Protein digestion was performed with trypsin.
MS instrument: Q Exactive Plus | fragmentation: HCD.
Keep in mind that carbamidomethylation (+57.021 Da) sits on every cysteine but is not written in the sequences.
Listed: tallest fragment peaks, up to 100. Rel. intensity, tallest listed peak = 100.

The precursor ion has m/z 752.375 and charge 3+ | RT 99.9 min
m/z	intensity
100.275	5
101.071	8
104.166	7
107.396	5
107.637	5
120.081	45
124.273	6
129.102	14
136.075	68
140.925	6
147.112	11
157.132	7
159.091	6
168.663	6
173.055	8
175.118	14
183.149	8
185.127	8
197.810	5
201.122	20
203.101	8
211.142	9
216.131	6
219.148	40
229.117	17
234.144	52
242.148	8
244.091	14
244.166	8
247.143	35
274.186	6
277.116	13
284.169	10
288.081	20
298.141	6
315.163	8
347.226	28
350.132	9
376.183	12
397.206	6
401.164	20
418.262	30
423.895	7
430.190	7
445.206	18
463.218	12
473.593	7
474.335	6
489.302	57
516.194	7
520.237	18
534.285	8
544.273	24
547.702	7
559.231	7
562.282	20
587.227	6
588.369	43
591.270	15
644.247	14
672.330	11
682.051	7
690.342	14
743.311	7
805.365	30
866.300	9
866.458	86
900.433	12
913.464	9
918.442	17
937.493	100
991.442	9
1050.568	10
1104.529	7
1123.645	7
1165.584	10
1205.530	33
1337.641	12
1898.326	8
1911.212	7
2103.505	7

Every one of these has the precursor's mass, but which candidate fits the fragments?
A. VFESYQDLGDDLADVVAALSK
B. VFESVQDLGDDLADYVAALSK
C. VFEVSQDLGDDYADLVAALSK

B

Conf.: 0.99
Fragment assignments: y1 = 147.112 | y2 = 234.144 | y3 = 347.226 | y4 = 418.262 | y5 = 489.302 | y6 = 588.369 | y8 = 866.458 | y9 = 937.493 | y10 = 1050.568 | y11 = 1165.584 | y13 = 1337.641 | b2 = 247.143 | b3 = 376.183 | b4 = 463.218 | b5 = 562.282 | b6 = 690.342 | b7 = 805.365 | b8 = 918.442 | b11 = 1205.530 | y1-H2O = 129.102 | y2-H2O = 216.131 | y4-NH3²⁺ = 201.122 | b4-H2O = 445.206 | b5-H2O = 544.273 | b6-H2O = 672.330 | b8-H2O = 900.433 | a2 = 219.148 | a5 = 534.285 | internal LA-CO = 157.132 | internal GD = 173.055 | internal LA = 185.127 | internal DL = 229.117 | internal VAA = 242.148 | internal QD = 244.091 | internal FE = 277.116 | internal GDD = 288.081 | internal SVQ = 315.163 | internal ADY = 350.132 | internal DLGD = 401.164 | internal SVQD = 430.190 | Imm-Q = 101.071 | Imm-F = 120.081 | Imm-Y = 136.075